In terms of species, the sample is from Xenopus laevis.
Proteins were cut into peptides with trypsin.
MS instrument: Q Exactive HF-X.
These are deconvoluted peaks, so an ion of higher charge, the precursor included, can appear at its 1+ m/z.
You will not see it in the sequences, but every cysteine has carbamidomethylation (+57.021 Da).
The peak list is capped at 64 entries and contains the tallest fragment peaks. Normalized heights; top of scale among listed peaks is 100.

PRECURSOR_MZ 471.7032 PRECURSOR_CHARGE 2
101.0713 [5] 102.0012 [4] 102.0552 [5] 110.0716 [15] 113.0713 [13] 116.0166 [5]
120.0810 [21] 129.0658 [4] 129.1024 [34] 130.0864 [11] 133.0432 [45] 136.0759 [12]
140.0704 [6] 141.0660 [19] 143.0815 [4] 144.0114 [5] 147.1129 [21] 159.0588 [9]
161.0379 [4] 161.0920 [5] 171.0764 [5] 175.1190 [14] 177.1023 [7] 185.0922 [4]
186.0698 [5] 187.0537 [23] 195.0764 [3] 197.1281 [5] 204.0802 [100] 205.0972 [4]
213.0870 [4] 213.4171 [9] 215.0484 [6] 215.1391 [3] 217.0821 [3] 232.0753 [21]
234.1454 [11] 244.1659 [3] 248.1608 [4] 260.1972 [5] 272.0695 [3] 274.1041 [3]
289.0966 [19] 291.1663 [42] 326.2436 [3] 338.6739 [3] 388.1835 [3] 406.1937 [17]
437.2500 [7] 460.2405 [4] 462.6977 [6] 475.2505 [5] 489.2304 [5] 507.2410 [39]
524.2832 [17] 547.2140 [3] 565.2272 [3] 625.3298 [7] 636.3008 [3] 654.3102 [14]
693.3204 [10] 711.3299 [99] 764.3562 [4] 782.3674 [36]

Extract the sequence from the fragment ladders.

Precursor (2+) at m/z 471.7032: neutral mass 941.392 Da.

y ladder, starting at 19.018 for water plus a proton, read from the C-terminus:
y1 147.1129: +128.0951 = K
y2 234.1454: +87.0325 = S
y3 291.1663: +57.0209 = G
y4 406.1937: +115.0274 = D
y5 507.2410: +101.0473 = T
y6 654.3102: +147.0692 = F
y7 711.3299: +57.0197 = G
y8 782.3674: +71.0375 = A
Difference between MH+ and the last y ion: 160.03 = C(+57.02)

Start at 1.007 (a proton) and follow the b series from the N-terminus:
b2 232.0753: +231.0680 = maybe A + C(+57.02); order not shown
b3 289.0966: +57.0213 = G

Peptide match CAGFTDGSK; calc. mass 941.391 Da.

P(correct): 99%
Identified fragments: y1+ (147.1129); y2+ (234.1454); y3+ (291.1663); y4+ (406.1937); y5+ (507.2410); y6+ (654.3102); y7+ (711.3299); y8+ (782.3674); b2+ (232.0753); b3+ (289.0966); y1-H2O+ (129.1024); y1-NH3+ (130.0864); y4-H2O+ (388.1835); y5-H2O+ (489.2304); y6-H2O+ (636.3008); y7-H2O+ (693.3204); y8-H2O+ (764.3562); a1+ (133.0432); a2+ (204.0802); precursor-H2O++ (462.6977); internal AG-CO (101.0713); internal AG (129.0658); internal GF-CO (177.1023); internal GF (205.0972); internal TD (217.0821); internal TDG (274.1041); F immonium (120.0810)